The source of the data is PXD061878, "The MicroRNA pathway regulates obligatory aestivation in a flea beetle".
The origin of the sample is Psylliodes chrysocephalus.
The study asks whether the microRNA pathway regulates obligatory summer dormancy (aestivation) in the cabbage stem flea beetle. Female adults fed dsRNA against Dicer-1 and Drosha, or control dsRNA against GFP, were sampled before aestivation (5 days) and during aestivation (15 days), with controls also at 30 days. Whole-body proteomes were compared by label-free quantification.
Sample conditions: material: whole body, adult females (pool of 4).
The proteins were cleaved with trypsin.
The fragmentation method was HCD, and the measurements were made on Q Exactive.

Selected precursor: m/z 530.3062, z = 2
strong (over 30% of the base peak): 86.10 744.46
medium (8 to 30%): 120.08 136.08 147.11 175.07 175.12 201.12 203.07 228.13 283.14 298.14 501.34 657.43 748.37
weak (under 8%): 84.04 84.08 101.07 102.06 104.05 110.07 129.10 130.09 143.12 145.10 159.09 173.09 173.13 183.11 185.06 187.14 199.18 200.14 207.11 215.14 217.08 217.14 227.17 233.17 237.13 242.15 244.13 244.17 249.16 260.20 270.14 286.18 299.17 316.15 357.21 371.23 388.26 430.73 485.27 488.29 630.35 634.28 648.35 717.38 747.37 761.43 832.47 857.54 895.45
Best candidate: INALSLIC(cam)R (low)
Precursor neutral mass: 1058.598 Da
Fragment assignments:
y1 +R: 175.12
y5: 648.35
y6 +L: 761.43
y7 +A: 832.47
b2 +IN: 228.13
b3 +A: 299.17
a2: 200.14
Imm-L/I: 86.10